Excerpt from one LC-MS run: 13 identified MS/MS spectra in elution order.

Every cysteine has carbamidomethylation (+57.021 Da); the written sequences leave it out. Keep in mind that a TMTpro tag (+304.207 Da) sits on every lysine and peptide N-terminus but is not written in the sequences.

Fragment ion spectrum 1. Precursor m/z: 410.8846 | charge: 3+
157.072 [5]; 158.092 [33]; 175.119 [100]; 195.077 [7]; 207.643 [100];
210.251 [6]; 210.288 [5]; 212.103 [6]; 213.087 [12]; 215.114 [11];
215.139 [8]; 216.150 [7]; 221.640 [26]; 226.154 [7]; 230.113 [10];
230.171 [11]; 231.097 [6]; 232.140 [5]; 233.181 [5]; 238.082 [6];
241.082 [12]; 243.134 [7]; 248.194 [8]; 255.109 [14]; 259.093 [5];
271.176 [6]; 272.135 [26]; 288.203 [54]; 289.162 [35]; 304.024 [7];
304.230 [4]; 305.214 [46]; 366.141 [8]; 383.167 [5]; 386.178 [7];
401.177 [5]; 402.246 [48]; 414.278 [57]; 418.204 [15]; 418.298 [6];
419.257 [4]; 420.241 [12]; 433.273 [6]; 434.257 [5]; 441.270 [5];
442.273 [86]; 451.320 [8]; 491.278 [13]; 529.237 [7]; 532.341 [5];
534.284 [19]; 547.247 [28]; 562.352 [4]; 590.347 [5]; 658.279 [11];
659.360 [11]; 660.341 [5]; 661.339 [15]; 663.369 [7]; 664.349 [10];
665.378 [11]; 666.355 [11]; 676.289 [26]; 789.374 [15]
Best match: HLEEENR [0.99]
Formula: C45[13C]7H84N14[15N]2O18
Calculated mass: 1229.6325 Da
Precursor error: -0.4 ppm
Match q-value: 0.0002
Neutral mass: 1229.632 Da
Peak assignments:
m/z 175.119: y1
m/z 442.273: b1
m/z 414.278: a1
m/z 305.214: whole tag
m/z 289.162: y2
m/z 158.092: y1-17
m/z 547.247: y4
m/z 221.640: b1^2
m/z 676.289: y5
m/z 272.135: y2-17
m/z 789.374: y6
m/z 418.204: y3
m/z 241.082: internal-EE-18
m/z 658.279: y5-18
m/z 215.139: internal-LE-28
m/z 529.237: y4-18
m/z 243.134: internal-LE
m/z 231.097: internal-EE-28
m/z 401.177: y3-17
m/z 259.093: internal-EE

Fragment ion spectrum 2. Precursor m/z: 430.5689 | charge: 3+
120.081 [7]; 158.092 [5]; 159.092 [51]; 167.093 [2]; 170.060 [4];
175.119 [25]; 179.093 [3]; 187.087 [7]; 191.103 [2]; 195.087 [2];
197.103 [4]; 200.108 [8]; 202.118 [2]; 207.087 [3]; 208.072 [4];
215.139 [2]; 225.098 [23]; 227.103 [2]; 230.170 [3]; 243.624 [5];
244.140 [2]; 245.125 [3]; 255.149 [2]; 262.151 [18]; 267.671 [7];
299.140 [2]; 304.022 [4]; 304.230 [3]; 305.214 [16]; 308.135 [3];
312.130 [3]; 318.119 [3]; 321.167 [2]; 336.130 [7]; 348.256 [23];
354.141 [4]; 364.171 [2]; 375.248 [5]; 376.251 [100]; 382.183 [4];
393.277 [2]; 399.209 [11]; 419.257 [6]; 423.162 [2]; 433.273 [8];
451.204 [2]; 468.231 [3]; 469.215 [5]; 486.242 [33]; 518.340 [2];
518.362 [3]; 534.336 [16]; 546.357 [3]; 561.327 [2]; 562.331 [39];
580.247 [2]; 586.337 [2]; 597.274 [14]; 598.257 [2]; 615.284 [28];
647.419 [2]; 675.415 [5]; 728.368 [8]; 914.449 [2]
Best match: AWLESHSR [0.99]
Formula: C51[13C]7H89N15[15N]2O16
Calculated mass: 1288.6849 Da
Precursor error: -0.0 ppm
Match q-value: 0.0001
Protein: 3-hydroxyanthranilate 3,4-dioxygenase (Haao, P46953)
Neutral mass: 1288.685 Da
Peak assignments:
m/z 376.251: b1
m/z 159.092: imm. W
m/z 562.331: b2
m/z 486.242: y4
m/z 615.284: y5
m/z 175.119: y1
m/z 348.256: a1
m/z 225.098: internal-SH
m/z 262.151: y2
m/z 305.214: whole tag
m/z 534.336: a2
m/z 597.274: y5-18
m/z 399.209: y3
m/z 200.108: y3^2
m/z 728.368: y6
m/z 336.130: internal-ESH-18
m/z 158.092: y1-17
m/z 243.624: y4^2
m/z 469.215: y4-17
m/z 675.415: b3
m/z 382.183: y3-17
m/z 354.141: internal-ESH
m/z 197.103: internal-SH-28
m/z 468.231: y4-18
m/z 245.125: y2-17
m/z 207.087: internal-SH-18
m/z 312.130: internal-SHS
m/z 647.419: a3
m/z 191.103: y3-18^2
m/z 299.140: y5-18^2
m/z 914.449: y7
m/z 598.257: y5-17
m/z 244.140: y2-18

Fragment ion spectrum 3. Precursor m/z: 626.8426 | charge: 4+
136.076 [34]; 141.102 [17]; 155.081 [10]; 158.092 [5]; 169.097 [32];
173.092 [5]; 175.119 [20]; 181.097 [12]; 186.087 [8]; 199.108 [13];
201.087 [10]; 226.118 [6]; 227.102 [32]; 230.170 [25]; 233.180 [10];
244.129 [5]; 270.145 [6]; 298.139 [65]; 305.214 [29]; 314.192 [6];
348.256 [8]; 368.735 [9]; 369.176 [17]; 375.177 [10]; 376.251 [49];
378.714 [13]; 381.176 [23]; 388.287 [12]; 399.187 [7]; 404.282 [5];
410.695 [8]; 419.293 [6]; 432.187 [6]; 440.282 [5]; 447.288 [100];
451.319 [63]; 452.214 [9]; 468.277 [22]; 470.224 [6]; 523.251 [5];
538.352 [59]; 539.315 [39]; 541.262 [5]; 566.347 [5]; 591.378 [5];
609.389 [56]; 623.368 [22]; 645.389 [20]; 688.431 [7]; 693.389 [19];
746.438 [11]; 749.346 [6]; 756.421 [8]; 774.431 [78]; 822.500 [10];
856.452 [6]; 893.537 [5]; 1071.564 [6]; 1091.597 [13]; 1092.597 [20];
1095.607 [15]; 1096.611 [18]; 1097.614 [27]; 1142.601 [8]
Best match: AAPTEPAEAPEATAAGGVASK [0.99]
Formula: C96[13C]14H180N24[15N]4O37
Calculated mass: 2503.3415 Da
Precursor error: -0.1 ppm
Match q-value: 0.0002
Protein: Triokinase/FMN cyclase (Tkfc, Q4KLZ6)
Neutral mass: 2503.341 Da
Peak assignments:
m/z 447.288: b2
m/z 774.431: b5
m/z 298.139: internal-EPA
m/z 451.319: y1
m/z 538.352: y2
m/z 609.389: y3
m/z 376.251: b1
m/z 305.214: whole tag
m/z 645.389: b4
m/z 369.176: internal-PAEA
m/z 746.438: a5
m/z 822.500: y6
m/z 186.087: internal-AGG
m/z 1142.601: b9
m/z 756.421: b5-18
m/z 348.256: a1
m/z 399.187: internal-APTE
m/z 270.145: internal-APT
m/z 419.293: a2
m/z 470.224: internal-PEATA
m/z 226.118: internal-ATA-18
m/z 1071.564: b8
m/z 244.129: internal-ATA
m/z 893.537: y7
m/z 591.378: y3-18
m/z 541.262: internal-PEATAA

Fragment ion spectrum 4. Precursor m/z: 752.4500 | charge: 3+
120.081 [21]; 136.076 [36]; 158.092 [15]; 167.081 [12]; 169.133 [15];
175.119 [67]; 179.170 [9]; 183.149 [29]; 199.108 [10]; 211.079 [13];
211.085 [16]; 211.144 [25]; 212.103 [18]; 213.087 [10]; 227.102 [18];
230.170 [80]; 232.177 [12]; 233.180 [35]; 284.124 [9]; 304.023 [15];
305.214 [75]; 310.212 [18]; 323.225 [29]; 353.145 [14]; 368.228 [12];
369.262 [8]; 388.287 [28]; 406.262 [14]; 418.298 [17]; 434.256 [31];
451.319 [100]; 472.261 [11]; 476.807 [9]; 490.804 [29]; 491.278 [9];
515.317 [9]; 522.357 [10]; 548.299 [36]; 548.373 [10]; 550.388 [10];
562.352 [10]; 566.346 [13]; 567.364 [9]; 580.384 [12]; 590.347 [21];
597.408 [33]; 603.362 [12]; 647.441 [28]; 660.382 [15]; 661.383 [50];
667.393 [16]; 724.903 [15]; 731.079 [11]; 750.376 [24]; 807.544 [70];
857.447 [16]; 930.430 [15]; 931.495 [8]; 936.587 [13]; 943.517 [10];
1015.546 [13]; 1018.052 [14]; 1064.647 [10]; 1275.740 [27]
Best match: EKNPNQEPIPIVLR [0.98]
Formula: C89[13C]14H173N23[15N]4O28
Calculated mass: 2254.3294 Da
Precursor error: -0.6 ppm
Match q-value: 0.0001
Protein: Rho GTPase activating protein 1 (Arhgap1, A0A0G2JYR5)
Neutral mass: 2254.328 Da
Peak assignments:
m/z 305.214: whole tag
m/z 807.544: y7
m/z 175.119: y1
m/z 597.408: y5
m/z 434.256: b1
m/z 490.804: b3^2
m/z 1275.740: y11
m/z 310.212: internal-PIV
m/z 660.382: b6^2
m/z 158.092: y1-17
m/z 724.903: b7^2
m/z 406.262: a1
m/z 936.587: y8
m/z 580.384: y5-17
m/z 1064.647: y9
m/z 369.262: y3-18

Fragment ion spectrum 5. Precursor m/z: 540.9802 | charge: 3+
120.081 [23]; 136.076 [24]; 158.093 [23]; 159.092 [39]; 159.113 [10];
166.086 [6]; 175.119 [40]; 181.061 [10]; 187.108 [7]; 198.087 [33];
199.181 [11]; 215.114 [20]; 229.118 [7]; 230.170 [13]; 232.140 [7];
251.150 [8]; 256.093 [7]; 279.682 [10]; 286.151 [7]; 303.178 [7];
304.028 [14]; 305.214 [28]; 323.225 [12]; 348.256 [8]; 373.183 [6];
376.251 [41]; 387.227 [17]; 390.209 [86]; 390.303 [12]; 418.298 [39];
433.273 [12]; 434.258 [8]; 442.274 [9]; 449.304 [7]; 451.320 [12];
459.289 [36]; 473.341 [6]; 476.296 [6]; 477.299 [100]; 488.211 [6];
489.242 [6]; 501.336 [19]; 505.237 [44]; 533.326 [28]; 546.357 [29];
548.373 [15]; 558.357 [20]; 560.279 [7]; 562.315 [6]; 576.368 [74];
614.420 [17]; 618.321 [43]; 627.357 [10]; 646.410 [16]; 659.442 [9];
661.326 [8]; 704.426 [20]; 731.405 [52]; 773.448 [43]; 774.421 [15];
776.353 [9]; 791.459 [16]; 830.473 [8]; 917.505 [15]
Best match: ATVQSVLLDSAGR [0.99]
Formula: C63[13C]7H122N18[15N]2O23
Calculated mass: 1619.9167 Da
Precursor error: +1.3 ppm
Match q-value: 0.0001
Protein: All-trans-retinol 13,14-reductase (Retsat, Q8VHE9)
Neutral mass: 1619.919 Da
Peak assignments:
m/z 477.299: b2
m/z 390.209: y4
m/z 576.368: b3
m/z 731.405: y7
m/z 505.237: y5
m/z 618.321: y6
m/z 773.448: b5-18
m/z 376.251: b1
m/z 175.119: y1
m/z 459.289: b2-18
m/z 305.214: whole tag
m/z 158.093: y1-17
m/z 558.357: b3-18
m/z 704.426: b4
m/z 215.114: y2-17
m/z 791.459: b5
m/z 917.505: y9
m/z 548.373: a3
m/z 159.113: internal-SV-28
m/z 348.256: a1
m/z 830.473: y8
m/z 232.140: y2
m/z 449.304: a2
m/z 286.151: y3-17
m/z 303.178: y3
m/z 187.108: internal-SV
m/z 229.118: internal-LD
m/z 373.183: y4-17
m/z 488.211: y5-17
Probable second peptide in the scan: LQIWDTAGQER/3 at m/z 540.96, with y4 489.242, b2 546.357, y5 560.279, b3 659.442, y6 661.326, y7 776.353

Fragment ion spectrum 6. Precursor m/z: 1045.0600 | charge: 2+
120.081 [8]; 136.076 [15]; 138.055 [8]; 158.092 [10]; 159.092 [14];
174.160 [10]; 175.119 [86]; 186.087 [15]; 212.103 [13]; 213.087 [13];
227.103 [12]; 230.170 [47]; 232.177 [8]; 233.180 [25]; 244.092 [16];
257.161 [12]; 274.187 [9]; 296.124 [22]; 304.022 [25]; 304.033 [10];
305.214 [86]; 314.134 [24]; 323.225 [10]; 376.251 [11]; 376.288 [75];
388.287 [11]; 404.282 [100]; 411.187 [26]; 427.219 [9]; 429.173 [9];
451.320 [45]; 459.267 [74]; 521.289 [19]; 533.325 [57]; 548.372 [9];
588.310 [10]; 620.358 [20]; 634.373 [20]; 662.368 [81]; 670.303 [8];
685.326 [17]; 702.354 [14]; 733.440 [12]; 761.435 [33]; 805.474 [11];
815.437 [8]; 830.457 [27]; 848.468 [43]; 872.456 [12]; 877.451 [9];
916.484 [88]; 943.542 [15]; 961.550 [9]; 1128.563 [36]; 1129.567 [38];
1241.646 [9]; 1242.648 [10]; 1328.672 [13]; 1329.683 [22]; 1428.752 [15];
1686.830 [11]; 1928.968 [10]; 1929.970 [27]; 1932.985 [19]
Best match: VEEVSLPDTINEGQVR [0.99]
Formula: C83[13C]7H150N22[15N]2O32
Calculated mass: 2088.1024 Da
Precursor error: +1.5 ppm
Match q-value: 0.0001
Neutral mass: 2088.105 Da
Peak assignments:
m/z 404.282: b1
m/z 916.484: y8
m/z 175.119: y1
m/z 305.214: whole tag
m/z 662.368: b3
m/z 376.288: a1
m/z 459.267: y4
m/z 533.325: b2
m/z 848.468: b5
m/z 1129.567: y10+i
m/z 1128.563: y10
m/z 761.435: b4
m/z 830.457: b5-18
m/z 314.134: internal-PDT
m/z 296.124: internal-PDT-18
m/z 634.373: a3
m/z 685.326: y6-17
m/z 244.092: internal-NE
m/z 186.087: internal-GQ
m/z 943.542: b6-18
m/z 702.354: y6
m/z 213.087: internal-PD
m/z 1328.672: y12
m/z 257.161: y2-17
m/z 733.440: a4
m/z 1242.648: y11+i
m/z 158.092: y1-17
m/z 588.310: y5
m/z 961.550: b6
m/z 427.219: internal-LPDT
m/z 429.173: internal-NEGQ
m/z 274.187: y2
m/z 1241.646: y11
m/z 815.437: y7
m/z 670.303: internal-PDTINE

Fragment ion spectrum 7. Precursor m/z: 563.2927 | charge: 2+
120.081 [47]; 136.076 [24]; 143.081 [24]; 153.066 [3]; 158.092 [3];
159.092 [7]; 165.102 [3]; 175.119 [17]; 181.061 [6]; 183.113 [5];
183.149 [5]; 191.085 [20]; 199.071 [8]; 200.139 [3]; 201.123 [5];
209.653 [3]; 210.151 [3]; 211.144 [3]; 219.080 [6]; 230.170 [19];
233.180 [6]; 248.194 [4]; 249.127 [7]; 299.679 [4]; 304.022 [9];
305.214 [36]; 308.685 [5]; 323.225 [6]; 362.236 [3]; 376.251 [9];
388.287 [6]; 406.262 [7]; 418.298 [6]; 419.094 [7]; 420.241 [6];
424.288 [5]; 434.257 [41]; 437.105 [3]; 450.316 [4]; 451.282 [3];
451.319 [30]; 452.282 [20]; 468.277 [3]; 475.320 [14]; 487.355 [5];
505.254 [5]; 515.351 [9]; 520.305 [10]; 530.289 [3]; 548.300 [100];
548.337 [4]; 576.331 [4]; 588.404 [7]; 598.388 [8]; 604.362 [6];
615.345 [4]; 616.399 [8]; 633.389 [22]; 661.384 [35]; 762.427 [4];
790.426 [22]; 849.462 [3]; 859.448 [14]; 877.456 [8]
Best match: ENLESMV [0.85]; something unlisted [0.15]
Formula: C41[13C]7H81N9[15N]2O17S
Calculated mass: 1124.5708 Da
Precursor error: +0.0 ppm
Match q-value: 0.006
Neutral mass: 1124.571 Da
Peak assignments:
m/z 548.300: b2
m/z 434.257: b1
m/z 305.214: whole tag
m/z 661.384: b3
m/z 790.426: b4
m/z 633.389: a3
m/z 859.448: b5-18
m/z 520.305: a2
m/z 877.456: b5
m/z 406.262: a1
m/z 249.127: y2
m/z 762.427: a4
m/z 849.462: a5
m/z 530.289: b2-18

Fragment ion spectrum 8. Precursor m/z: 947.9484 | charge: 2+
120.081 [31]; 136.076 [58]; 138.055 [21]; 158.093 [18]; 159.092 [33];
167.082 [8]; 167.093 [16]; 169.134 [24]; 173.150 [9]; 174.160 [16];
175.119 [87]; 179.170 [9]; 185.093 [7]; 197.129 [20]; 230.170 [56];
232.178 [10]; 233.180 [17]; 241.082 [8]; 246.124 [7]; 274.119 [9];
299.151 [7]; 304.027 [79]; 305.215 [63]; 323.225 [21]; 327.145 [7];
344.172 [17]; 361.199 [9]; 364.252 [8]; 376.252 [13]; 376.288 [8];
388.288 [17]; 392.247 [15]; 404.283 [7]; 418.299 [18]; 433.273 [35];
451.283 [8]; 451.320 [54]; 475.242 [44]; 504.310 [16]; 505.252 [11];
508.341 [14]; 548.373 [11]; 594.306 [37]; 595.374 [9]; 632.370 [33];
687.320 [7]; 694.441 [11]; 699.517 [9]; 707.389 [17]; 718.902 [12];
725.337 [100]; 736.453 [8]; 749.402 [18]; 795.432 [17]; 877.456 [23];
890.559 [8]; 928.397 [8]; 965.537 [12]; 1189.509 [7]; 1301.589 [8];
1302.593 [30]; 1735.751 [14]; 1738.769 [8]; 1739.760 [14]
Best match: SSDLFNSDGYGSWR [0.99]
Formula: C77[13C]7H120N20[15N]2O28
Calculated mass: 1893.8818 Da
Precursor error: +0.2 ppm
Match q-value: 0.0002
Protein: C3 and PZP-like, alpha-2-macroglobulin domain containing 8 (Mug6, A0A8I6AG69)
Neutral mass: 1893.882 Da
Peak assignments:
m/z 725.337: y6
m/z 175.119: y1
m/z 305.215: whole tag
m/z 136.076: imm. Y
m/z 594.306: b3
m/z 159.092: imm. W
m/z 120.081: imm. F
m/z 158.093: y1-17
m/z 344.172: y2-17
m/z 707.389: b4
m/z 392.247: b1
m/z 505.252: y4
m/z 361.199: y2
m/z 1301.589: y11
m/z 451.283: a2
m/z 364.252: a1

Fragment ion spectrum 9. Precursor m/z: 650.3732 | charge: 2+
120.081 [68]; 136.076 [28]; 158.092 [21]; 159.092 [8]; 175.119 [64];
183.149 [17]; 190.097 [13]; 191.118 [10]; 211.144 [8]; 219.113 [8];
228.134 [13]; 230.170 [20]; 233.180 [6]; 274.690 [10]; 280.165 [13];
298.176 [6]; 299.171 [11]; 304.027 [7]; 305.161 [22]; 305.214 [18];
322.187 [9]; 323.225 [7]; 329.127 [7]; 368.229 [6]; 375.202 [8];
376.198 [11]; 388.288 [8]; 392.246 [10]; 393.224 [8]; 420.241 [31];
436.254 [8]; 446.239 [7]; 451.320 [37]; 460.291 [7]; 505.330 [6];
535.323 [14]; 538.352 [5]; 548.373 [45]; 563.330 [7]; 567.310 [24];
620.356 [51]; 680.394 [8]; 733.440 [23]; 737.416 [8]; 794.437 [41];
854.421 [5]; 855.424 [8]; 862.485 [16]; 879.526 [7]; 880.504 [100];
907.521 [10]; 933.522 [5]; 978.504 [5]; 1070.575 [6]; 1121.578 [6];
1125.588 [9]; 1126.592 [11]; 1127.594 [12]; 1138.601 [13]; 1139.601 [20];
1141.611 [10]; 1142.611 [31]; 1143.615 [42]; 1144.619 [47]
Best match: DFLGGLAFR [0.99]
Formula: C55[13C]7H95N13[15N]2O15
Calculated mass: 1298.7308 Da
Precursor error: +0.8 ppm
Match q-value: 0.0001
Protein: Phenylalanine-4-hydroxylase (Pah, P04176)
Neutral mass: 1298.732 Da
Peak assignments:
m/z 880.504: y8
m/z 120.081: imm. F
m/z 175.119: y1
m/z 620.356: y6
m/z 794.437: b5
m/z 420.241: b1
m/z 567.310: b2
m/z 733.440: y7
m/z 305.161: y2-17
m/z 158.092: y1-17
m/z 305.214: whole tag
m/z 228.134: internal-LGG
m/z 376.198: y3-17
m/z 299.171: internal-GGLA
m/z 907.521: b6
m/z 191.118: internal-AF-28
m/z 392.246: a1
m/z 322.187: y2
m/z 680.394: b3
m/z 737.416: b4
m/z 219.113: internal-AF
m/z 375.202: internal-FLGG
m/z 393.224: y3
m/z 879.526: a6
m/z 563.330: y5

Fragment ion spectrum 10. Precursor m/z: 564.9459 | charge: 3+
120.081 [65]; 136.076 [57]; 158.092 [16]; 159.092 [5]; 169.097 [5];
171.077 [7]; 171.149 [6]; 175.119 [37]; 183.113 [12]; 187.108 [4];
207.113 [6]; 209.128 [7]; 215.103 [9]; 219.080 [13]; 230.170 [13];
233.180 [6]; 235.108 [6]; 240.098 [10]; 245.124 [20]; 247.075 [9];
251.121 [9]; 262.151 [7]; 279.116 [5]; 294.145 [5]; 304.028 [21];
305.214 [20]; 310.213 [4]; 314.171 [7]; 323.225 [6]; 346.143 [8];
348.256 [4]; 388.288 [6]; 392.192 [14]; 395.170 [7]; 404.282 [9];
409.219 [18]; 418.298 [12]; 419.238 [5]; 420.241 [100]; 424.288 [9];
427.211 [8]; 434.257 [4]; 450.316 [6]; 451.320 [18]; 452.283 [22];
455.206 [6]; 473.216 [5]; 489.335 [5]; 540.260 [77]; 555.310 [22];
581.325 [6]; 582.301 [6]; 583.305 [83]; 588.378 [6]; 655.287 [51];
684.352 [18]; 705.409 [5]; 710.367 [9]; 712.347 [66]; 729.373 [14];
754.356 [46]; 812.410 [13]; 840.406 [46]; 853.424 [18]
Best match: DYEQVVDMFSR [0.99]
Formula: C68[13C]7H114N16[15N]2O24S
Calculated mass: 1691.8150 Da
Precursor error: +0.5 ppm
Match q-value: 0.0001
Protein: N-acetyltransferase 8 (Nat8, Q9QXT3)
Neutral mass: 1691.816 Da
Peak assignments:
m/z 420.241: b1
m/z 583.305: b2
m/z 540.260: y4
m/z 712.347: b3
m/z 120.081: imm. F
m/z 136.076: imm. Y
m/z 655.287: y5
m/z 754.356: y6
m/z 840.406: b4
m/z 175.119: y1
m/z 555.310: a2
m/z 305.214: whole tag
m/z 245.124: y2-17
m/z 409.219: y3
m/z 853.424: y7
m/z 684.352: a3
m/z 158.092: y1-17
m/z 392.192: y3-17
m/z 219.080: internal-DM-28
m/z 812.410: a4
m/z 215.103: internal-VD
m/z 247.075: internal-DM
m/z 251.121: internal-MF-28
m/z 346.143: internal-VDM
m/z 427.211: y7^2
m/z 314.171: internal-VVD
m/z 262.151: y2
m/z 235.108: internal-FS
m/z 207.113: internal-FS-28
m/z 279.116: internal-MF
m/z 187.108: internal-VD-28

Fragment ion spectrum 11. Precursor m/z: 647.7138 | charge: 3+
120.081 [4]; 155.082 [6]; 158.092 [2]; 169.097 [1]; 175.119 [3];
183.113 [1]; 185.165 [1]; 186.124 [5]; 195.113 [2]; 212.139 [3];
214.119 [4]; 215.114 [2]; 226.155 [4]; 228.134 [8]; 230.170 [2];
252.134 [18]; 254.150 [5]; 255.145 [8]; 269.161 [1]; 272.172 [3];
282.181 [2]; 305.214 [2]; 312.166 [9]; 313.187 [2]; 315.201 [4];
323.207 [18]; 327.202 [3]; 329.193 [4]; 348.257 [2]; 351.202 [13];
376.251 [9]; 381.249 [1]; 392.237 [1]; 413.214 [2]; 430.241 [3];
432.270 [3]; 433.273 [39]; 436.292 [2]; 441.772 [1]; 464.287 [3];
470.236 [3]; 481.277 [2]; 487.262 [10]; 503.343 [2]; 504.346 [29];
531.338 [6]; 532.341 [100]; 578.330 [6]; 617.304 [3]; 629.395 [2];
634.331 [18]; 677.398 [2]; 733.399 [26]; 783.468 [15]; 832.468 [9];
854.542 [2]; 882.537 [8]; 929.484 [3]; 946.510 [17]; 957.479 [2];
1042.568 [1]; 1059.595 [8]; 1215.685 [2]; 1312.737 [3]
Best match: AGVPPGVINVVFGTGPR [0.99]
Formula: C83[13C]7H146N22[15N]2O23
Calculated mass: 1940.1168 Da
Precursor error: +1.4 ppm
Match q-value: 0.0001
Neutral mass: 1940.120 Da
Peak assignments:
m/z 532.341: b3
m/z 433.273: b2
m/z 504.346: a3
m/z 733.399: y7
m/z 634.331: y6
m/z 252.134: internal-PPG
m/z 946.510: y9
m/z 783.468: b6
m/z 351.202: internal-GVPP
m/z 487.262: y5
m/z 376.251: b1
m/z 832.468: y8
m/z 312.166: y3-17
m/z 228.134: internal-IN
m/z 255.145: y2-17
m/z 882.537: b7
m/z 1059.595: y10
m/z 155.082: internal-PG
m/z 578.330: internal-PPGVIN
m/z 186.124: internal-NV-28
m/z 254.150: internal-GVP
m/z 329.193: y3
m/z 214.119: internal-NV
m/z 120.081: imm. F
m/z 327.202: internal-VIN
m/z 1312.737: y13
m/z 175.119: y1
m/z 464.287: internal-PPGVI
m/z 470.236: y5-17
m/z 929.484: y9-17
m/z 617.304: y6-17
m/z 272.172: y2
m/z 430.241: y4
m/z 195.113: internal-PP
m/z 1215.685: y12
m/z 313.187: internal-NVV
m/z 305.214: whole tag
m/z 481.277: internal-PGVIN
m/z 413.214: y4-17
m/z 854.542: a7
m/z 348.257: a1
m/z 158.092: y1-17
m/z 629.395: b4
m/z 1042.568: y10-17

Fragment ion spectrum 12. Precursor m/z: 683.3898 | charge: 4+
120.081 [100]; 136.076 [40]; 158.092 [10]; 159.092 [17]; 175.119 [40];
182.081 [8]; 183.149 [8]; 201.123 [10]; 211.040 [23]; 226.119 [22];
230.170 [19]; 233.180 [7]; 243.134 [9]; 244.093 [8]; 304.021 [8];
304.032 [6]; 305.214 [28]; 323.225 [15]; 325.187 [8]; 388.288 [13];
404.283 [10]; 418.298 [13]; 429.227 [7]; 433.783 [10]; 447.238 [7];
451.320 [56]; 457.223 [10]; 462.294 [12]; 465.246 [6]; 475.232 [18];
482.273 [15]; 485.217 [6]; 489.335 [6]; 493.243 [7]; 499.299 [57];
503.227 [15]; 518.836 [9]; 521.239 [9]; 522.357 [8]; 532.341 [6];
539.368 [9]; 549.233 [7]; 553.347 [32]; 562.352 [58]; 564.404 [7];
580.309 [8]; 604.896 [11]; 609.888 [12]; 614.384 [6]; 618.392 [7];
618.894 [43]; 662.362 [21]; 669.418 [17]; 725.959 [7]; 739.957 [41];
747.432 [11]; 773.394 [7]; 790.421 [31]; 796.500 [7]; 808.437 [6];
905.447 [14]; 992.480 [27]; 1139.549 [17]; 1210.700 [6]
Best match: KEGLSLEILFSDQYPQVR [0.99]
Formula: C112[13C]14H202N26[15N]4O36
Calculated mass: 2729.5249 Da
Precursor error: +1.9 ppm
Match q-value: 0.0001
Protein: Lysoplasmalogenase TMEM86B (Tmem86b, A0ABK0LUH4)
Neutral mass: 2729.530 Da
Peak assignments:
m/z 120.081: imm. F
m/z 562.352: b5^2
m/z 499.299: y4
m/z 618.894: b6^2
m/z 739.957: b8^2
m/z 175.119: y1
m/z 136.076: imm. Y
m/z 553.347: b5-18^2
m/z 790.421: y6
m/z 305.214: whole tag
m/z 992.480: y8
m/z 226.119: internal-PQ
m/z 662.362: y5
m/z 1139.549: y9
m/z 482.273: y4-17
m/z 905.447: y7
m/z 609.888: b6-18^2
m/z 462.294: b3^2
m/z 201.123: internal-LS
m/z 158.092: y1-17
m/z 433.783: b2^2
m/z 518.836: b4^2
m/z 243.134: internal-LE
m/z 325.187: internal-PQV
m/z 244.093: internal-DQ
m/z 773.394: y6-17
m/z 796.500: b9^2

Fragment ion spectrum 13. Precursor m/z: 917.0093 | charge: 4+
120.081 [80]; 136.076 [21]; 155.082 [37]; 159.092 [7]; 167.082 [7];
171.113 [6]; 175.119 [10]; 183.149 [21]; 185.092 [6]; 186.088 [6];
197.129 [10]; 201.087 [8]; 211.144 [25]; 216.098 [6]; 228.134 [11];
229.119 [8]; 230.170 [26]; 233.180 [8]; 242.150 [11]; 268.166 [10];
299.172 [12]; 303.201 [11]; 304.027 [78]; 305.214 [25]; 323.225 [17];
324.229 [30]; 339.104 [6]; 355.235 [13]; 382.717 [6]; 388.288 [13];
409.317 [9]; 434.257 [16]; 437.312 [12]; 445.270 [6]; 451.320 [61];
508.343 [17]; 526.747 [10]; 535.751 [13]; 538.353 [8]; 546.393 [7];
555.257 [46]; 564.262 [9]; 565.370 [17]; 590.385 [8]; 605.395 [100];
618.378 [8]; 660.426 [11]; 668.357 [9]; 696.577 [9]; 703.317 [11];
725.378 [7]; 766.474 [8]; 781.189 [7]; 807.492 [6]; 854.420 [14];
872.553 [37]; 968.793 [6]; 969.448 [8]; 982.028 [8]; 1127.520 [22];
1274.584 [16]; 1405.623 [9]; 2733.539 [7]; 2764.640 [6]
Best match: ESFGEDTGFMAEVLNAIPILLQIPGLPGK [0.90]
Formula: C156[13C]14H272N34[15N]4O48S
Calculated mass: 3664.0083 Da
Precursor error: -0.1 ppm
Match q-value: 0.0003
Protein: Cytochrome P450 2D26 (Cyp2d26, P10634)
Neutral mass: 3664.008 Da
Peak assignments:
m/z 605.395: y3
m/z 120.081: imm. F
m/z 451.320: y1
m/z 872.553: y6
m/z 324.229: internal-IPI
m/z 305.214: whole tag
m/z 1127.520: b8
m/z 565.370: internal-PILLQ
m/z 508.343: y2
m/z 434.257: b1
m/z 1274.584: b9
m/z 854.420: b5
m/z 355.235: internal-LLQ
m/z 437.312: internal-IPIL
m/z 299.172: internal-LNA
m/z 303.201: y3^2
m/z 268.166: internal-IPG
m/z 668.357: b3
m/z 1405.623: b10
m/z 969.448: b6
m/z 725.378: b4

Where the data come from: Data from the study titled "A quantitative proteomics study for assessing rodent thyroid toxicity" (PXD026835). Source species: Rattus norvegicus. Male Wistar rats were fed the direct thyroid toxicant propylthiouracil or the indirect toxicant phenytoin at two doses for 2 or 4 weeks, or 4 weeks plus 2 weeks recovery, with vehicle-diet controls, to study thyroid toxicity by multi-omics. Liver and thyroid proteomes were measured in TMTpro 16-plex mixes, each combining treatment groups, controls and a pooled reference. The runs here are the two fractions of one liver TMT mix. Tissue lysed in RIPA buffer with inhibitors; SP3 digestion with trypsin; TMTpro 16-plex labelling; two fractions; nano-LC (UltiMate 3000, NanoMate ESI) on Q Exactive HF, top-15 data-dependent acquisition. Recorded for this sample: strain: Wistar (RjHan:WI), male; material: liver; fraction: 2. The digest was prepared with trypsin. Instrument used: Q Exactive HF. Fragmentation used: HCD.